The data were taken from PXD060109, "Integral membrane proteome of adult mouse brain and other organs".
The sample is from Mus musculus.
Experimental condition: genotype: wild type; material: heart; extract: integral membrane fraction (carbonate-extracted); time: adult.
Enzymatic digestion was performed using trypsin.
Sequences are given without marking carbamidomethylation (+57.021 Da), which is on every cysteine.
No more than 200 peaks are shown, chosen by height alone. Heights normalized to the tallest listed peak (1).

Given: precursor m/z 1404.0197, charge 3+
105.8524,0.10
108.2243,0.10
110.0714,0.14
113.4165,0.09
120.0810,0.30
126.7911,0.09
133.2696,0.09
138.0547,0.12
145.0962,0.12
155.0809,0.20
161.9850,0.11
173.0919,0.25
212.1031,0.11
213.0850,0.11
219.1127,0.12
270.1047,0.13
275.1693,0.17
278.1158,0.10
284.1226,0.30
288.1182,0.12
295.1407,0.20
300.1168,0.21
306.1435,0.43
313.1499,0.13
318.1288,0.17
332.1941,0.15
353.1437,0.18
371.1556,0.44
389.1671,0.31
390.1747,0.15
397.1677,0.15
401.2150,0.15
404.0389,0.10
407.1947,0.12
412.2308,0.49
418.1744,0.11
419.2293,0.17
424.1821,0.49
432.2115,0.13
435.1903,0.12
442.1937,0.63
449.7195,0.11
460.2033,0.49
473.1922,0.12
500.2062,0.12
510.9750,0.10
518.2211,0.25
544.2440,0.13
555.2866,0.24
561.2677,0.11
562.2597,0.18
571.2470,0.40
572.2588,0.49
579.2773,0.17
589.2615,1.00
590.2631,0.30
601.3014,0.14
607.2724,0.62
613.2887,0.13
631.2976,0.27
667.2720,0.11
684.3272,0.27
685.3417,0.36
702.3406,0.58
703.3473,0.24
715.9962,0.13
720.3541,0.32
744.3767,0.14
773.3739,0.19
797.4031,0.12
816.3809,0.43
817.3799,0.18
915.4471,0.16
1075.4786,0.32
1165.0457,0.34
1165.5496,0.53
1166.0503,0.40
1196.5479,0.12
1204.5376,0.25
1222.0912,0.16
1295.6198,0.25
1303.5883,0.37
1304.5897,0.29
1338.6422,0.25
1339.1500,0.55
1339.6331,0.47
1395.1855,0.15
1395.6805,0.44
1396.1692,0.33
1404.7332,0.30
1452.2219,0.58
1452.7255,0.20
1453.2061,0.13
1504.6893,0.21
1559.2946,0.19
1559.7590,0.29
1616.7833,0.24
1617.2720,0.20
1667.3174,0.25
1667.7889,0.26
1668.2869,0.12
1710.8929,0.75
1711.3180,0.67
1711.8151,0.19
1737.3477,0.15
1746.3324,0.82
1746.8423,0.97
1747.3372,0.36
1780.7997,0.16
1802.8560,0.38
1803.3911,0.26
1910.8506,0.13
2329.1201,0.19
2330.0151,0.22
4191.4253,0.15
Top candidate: ATESAFIASTDDVLISFLPLAHMFETVVECVMLCHGAK
Chance of being right: 0.90
Modified residues: only the fixed ones | Chemical formula: C187H293N45O57S4 | Calculated monoisotopic mass: 4209.0295 Da | Share of listed intensity explained: 50% | Bond coverage: 18 of 37 | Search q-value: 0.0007 | From protein: Long-chain-fatty-acid--CoA ligase 1 (Acsl1, P41216) | Residues: 304-341 | Order not shown by the fragments: A1-T2, E3-S4, A8-L14, S16-L18, P19-H22, M23-V27, G36-K38
Fragment matches: y(3) (275.1693) | y(4) (412.2308) | y(5) (572.2588) | y(6) (685.3417) | y(7) (816.3809) | y(8) (915.4471) | y(9) (1075.4786) | y(10) (1204.5376) | y(11) (1303.5883) | y(16) (1910.8506) | y(20) (2329.1201) | y(20) 2+ (1165.0457) | y(23) 2+ (1338.6422) | y(24) 2+ (1395.1855) | b(2) (173.0919) | b(4) (389.1671) | b(5) (460.2033) | b(6) (607.2724) | b(7) (720.3541) | y(5)-NH3 2+ (278.1158) | y(8)-NH3 2+ (449.7195) | y(31)-NH3 2+ (1737.3477) | b(2)-H2O (155.0809) | b(3)-H2O (284.1226) | b(4)-H2O (371.1556) | b(5)-H2O (442.1937) | b(6)-H2O (589.2615) | b(7)-H2O (702.3406) | b(8)-H2O (773.3739) | b(26)-H2O 2+ (1395.6805) | b(29)-H2O 2+ (1559.2946) | a(2) (145.0962) | a(6) (579.2773) | internal-AF (219.1127) | internal-ESA (288.1182) | internal-TES-H2O (300.1168) | internal-SAF (306.1435) | internal-TES (318.1288) | internal-AFI (332.1941) | internal-SAFI (419.2293) | immonium H (110.0714) | immonium F (120.0810) | b(6)-H2O 13C (590.2631) | b(7)-H2O 13C (703.3473) | y(7) 13C (817.3799) | y(20) 2+ 13C (1165.5496) | y(20) 2+ 13C2 (1166.0503) | y(11) 13C (1304.5897) | y(23) 2+ 13C (1339.1500)